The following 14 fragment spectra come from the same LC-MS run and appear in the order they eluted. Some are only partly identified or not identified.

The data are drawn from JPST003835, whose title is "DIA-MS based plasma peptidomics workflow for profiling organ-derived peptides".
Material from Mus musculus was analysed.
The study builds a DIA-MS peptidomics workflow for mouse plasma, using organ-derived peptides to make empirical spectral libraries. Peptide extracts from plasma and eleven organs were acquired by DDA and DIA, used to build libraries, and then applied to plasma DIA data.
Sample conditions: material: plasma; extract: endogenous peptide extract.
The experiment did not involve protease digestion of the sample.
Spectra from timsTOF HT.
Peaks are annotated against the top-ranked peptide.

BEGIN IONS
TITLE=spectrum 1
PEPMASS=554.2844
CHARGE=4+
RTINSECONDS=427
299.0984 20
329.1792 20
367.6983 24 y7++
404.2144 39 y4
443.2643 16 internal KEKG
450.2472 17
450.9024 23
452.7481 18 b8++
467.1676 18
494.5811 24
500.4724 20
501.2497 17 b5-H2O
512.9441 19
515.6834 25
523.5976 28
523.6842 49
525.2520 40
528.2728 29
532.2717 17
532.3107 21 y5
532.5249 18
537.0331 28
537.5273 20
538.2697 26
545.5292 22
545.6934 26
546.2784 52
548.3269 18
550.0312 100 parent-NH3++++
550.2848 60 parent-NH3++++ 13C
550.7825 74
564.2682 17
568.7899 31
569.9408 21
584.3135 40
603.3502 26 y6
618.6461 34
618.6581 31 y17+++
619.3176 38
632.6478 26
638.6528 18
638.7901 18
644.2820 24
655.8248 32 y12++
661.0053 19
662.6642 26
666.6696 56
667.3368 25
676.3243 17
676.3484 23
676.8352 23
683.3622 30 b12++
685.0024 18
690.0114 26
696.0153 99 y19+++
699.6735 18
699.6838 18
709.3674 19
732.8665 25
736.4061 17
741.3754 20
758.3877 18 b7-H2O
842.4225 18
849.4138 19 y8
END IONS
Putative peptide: KTMSAKEKGKFEDMAKADKA
How sure: 90%
Molecular formula: C94H160N26O31S2; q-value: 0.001

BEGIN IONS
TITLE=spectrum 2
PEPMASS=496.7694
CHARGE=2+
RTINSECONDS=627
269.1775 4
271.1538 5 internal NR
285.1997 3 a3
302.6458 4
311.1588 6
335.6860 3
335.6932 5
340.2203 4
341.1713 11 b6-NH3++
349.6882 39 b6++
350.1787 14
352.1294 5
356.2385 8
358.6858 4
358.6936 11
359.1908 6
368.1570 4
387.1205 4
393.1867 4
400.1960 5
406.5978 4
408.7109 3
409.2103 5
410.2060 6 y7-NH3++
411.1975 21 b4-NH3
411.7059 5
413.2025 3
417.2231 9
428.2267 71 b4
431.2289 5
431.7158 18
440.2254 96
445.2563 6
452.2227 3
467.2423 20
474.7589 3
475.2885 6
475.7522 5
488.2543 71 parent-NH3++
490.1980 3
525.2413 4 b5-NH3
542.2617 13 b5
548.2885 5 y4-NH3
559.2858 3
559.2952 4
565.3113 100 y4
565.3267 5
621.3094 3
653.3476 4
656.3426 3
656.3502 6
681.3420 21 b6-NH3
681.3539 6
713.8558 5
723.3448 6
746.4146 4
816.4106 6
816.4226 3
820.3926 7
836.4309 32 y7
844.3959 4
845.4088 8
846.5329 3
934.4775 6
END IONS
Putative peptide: RGVDNRYL
How sure: 98%
Molecular formula: C42H69N15O13; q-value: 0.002

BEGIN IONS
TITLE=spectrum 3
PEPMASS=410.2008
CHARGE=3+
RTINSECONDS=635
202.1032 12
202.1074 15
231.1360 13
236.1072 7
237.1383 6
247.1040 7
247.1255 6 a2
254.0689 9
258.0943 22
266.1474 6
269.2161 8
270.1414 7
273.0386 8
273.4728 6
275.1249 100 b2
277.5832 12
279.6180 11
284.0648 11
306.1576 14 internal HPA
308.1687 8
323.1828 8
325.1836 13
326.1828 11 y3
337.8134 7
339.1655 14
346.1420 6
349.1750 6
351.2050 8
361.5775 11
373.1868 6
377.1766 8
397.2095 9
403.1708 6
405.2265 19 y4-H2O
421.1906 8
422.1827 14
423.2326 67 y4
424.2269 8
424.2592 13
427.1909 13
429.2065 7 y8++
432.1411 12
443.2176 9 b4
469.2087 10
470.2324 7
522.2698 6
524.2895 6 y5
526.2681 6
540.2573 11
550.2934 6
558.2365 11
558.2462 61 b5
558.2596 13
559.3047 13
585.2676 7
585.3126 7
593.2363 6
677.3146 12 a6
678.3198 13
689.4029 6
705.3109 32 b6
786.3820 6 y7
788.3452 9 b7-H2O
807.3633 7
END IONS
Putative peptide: HHPADFTPAVH
How sure: 99%
Molecular formula: C56H77N17O15; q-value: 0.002

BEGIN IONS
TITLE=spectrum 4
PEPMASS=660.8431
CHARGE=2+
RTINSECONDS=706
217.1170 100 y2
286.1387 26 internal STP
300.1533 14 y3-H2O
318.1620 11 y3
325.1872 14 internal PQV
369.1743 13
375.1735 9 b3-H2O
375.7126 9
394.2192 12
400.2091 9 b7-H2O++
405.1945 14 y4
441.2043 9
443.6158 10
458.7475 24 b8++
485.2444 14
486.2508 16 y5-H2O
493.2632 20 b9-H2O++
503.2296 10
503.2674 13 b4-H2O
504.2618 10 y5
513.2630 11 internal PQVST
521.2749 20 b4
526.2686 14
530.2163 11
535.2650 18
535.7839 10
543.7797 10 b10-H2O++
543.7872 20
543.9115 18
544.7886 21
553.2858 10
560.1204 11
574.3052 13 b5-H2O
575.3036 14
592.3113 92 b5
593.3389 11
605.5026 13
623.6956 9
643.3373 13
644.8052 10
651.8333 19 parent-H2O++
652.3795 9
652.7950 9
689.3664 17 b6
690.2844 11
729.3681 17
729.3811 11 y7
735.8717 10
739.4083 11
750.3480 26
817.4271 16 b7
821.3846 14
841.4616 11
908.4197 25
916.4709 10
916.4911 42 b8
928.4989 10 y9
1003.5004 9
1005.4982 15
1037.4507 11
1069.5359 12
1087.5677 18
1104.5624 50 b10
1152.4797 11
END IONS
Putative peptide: YTQKAPQVSTPT
How sure: 99%
Molecular formula: C58H93N15O20; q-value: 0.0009

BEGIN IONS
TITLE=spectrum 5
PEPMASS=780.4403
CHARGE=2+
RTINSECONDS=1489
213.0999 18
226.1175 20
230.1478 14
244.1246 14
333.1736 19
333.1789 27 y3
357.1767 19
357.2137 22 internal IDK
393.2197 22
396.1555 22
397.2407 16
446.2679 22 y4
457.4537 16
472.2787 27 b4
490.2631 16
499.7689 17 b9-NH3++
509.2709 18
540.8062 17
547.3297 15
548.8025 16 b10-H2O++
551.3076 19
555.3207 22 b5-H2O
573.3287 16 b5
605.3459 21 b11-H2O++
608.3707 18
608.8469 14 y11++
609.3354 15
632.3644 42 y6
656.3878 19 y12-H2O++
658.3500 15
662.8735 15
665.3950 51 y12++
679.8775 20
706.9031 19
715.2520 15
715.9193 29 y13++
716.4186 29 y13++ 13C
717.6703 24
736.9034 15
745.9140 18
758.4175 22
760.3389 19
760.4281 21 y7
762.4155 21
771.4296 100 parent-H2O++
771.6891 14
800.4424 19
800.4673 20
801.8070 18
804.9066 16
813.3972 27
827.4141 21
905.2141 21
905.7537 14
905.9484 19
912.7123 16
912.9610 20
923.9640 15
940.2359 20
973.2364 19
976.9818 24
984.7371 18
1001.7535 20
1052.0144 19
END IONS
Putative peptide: ETLKTQVQSVIDKA
How sure: 99%
Molecular formula: C67H118N18O24; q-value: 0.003

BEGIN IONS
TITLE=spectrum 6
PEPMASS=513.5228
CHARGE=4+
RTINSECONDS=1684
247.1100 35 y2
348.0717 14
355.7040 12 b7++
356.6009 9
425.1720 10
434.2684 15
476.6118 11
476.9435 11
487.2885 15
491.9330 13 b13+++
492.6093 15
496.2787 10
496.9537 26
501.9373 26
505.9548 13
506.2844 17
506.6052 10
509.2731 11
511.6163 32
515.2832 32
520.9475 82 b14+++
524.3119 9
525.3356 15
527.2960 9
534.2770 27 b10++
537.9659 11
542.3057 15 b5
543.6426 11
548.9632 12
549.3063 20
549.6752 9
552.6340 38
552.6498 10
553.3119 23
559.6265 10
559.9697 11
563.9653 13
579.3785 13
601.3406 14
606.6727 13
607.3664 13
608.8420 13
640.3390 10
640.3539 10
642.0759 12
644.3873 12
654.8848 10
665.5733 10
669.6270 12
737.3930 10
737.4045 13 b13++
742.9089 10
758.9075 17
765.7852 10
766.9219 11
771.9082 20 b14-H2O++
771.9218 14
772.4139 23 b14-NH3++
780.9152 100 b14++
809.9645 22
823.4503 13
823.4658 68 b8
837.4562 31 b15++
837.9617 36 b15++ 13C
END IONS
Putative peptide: GEKARPALEDLRHSLMPM
How sure: 90%
Molecular formula: C87H147N27O26S2; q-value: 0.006

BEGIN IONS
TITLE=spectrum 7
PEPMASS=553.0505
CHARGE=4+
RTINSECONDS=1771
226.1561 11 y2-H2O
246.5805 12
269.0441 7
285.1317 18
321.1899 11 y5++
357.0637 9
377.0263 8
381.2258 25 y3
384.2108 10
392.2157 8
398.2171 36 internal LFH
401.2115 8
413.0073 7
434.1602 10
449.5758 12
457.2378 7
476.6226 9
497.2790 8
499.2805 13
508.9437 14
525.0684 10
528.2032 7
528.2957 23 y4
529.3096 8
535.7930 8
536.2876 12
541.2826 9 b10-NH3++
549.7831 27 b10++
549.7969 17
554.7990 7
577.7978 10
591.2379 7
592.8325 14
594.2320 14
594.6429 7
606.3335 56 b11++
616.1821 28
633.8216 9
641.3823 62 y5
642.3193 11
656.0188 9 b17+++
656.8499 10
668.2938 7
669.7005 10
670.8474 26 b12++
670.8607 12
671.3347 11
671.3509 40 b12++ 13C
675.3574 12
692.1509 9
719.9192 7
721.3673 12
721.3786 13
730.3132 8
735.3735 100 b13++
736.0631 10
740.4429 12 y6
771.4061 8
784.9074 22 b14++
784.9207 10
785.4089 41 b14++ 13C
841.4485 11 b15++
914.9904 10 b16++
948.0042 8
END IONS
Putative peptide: SVGGQRRDLEIEEVLFHPK
How sure: 90%
Molecular formula: C97H157N29O30; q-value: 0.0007

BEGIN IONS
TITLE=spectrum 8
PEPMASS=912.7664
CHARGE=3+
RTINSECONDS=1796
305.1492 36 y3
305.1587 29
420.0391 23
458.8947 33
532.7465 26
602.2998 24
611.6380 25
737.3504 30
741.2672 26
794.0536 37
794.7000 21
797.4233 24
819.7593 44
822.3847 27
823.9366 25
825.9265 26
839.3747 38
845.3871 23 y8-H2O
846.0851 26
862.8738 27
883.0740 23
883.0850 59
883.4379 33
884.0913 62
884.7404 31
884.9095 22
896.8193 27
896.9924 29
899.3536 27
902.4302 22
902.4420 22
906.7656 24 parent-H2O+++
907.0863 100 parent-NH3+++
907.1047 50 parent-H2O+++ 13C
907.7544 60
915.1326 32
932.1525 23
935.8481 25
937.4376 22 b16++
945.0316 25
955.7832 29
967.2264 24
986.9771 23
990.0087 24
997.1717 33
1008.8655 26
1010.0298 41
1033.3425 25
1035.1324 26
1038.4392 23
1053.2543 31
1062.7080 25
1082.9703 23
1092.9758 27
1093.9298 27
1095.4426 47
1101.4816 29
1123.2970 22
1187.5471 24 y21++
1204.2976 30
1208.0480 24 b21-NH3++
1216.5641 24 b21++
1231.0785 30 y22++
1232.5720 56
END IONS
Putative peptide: FQSMTDYGKDLMEKAKTSEIQSQA
How sure: 60%

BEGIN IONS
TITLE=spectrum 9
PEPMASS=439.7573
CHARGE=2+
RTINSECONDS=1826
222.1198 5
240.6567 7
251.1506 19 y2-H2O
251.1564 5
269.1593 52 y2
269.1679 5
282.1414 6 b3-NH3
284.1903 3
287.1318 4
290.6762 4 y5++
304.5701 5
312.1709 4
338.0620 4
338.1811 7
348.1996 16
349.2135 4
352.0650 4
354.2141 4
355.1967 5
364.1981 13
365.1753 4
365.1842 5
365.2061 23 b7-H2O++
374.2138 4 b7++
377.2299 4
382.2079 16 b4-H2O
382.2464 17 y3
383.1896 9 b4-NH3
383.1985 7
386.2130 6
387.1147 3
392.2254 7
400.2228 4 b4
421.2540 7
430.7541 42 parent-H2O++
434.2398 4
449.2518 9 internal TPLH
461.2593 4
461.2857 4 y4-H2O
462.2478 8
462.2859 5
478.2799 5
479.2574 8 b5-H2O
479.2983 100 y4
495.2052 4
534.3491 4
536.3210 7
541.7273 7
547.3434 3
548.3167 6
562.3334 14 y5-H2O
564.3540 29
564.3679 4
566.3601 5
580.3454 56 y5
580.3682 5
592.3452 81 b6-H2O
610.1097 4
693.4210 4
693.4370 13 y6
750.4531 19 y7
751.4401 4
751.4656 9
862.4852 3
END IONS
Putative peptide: QGLTPLHL
How sure: 99%
Molecular formula: C40H67N11O11; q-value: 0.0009

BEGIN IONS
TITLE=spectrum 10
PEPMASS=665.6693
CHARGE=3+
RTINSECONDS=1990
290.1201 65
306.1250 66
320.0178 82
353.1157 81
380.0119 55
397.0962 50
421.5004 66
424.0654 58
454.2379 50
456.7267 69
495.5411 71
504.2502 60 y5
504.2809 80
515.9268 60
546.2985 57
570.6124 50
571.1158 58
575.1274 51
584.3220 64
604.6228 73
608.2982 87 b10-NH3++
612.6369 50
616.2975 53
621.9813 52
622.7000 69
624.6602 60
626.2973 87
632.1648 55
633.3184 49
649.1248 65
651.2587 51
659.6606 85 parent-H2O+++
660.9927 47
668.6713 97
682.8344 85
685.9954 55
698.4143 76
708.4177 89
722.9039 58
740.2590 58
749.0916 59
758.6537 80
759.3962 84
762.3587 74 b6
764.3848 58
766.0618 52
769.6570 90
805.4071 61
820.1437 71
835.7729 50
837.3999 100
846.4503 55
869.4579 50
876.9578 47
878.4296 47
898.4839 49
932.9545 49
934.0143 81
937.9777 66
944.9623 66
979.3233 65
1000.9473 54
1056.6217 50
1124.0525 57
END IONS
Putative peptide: [+42.0106]-SEKFEVKDLNMKPGMSL
How sure: 60%

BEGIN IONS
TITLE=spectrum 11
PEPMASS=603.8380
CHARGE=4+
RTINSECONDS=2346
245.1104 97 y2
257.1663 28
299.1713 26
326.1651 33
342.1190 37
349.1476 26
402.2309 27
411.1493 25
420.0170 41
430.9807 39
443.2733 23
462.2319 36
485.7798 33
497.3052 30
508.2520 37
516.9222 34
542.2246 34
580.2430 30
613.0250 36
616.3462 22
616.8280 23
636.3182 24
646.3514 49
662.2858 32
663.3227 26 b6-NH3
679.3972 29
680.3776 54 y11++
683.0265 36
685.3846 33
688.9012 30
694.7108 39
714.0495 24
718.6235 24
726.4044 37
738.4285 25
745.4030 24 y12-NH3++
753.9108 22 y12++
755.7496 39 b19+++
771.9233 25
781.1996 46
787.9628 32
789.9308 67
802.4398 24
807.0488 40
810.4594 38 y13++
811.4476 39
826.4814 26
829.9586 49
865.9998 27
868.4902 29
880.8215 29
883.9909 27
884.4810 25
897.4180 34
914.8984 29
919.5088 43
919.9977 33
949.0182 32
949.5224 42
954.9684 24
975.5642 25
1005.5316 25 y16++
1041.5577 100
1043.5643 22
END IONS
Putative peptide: FALANYILFKGKWKKPFDPE
How sure: 90%
Molecular formula: C120H174N26O27; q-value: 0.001

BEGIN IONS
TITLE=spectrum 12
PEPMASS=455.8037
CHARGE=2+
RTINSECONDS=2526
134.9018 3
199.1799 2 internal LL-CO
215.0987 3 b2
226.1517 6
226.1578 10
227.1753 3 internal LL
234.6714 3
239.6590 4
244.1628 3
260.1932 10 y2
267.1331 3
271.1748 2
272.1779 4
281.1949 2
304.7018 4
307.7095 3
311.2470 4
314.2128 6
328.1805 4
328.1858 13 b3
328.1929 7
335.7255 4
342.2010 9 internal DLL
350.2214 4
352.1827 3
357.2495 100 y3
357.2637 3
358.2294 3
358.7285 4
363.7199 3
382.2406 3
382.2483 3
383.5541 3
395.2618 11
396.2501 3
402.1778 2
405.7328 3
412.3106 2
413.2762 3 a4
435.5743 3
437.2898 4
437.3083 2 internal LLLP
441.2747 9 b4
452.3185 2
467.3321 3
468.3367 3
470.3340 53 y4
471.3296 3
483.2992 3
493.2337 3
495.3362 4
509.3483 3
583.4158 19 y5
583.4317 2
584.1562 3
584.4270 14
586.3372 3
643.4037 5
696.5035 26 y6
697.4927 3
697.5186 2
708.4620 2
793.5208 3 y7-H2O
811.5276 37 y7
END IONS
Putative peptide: VDLLLPKL
How sure: 99%
Molecular formula: C44H79N9O11; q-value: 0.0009

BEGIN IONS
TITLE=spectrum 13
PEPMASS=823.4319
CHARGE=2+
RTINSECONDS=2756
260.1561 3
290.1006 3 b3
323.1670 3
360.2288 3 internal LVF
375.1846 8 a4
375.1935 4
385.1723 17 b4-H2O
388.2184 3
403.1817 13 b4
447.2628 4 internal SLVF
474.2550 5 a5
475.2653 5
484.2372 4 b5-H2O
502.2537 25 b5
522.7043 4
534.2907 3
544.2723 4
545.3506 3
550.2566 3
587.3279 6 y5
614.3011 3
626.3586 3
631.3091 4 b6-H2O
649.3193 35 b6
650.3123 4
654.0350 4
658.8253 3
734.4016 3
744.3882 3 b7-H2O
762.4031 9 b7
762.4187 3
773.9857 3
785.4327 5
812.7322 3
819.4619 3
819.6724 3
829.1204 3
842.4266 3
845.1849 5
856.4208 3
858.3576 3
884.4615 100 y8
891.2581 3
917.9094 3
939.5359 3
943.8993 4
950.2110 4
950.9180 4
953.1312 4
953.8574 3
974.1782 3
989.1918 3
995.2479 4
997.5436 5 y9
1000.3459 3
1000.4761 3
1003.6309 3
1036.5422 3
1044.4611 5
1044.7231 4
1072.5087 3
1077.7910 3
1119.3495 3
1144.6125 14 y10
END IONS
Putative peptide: DSSLVFIPAEFRPAP
How sure: 90%
Molecular formula: C77H116N18O22; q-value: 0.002

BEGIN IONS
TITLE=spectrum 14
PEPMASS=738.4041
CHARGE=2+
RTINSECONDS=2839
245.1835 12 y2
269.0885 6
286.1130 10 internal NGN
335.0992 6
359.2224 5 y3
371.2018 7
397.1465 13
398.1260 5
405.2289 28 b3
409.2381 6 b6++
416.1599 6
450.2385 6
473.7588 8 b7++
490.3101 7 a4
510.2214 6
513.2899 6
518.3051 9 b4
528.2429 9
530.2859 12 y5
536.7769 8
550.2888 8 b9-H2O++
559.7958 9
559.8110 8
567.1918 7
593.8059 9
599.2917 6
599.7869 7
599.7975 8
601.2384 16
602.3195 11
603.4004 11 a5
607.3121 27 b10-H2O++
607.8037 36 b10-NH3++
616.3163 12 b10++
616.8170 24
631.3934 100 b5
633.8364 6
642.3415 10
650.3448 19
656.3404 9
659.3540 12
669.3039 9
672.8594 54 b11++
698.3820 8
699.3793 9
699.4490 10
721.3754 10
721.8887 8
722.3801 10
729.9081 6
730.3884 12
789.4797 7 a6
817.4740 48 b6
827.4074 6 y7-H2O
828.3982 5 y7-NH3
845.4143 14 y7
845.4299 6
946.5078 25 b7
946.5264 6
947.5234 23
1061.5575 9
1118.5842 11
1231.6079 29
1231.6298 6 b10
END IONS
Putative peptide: TFRLLWENGNLL
How sure: 99%
Molecular formula: C69H106N18O18; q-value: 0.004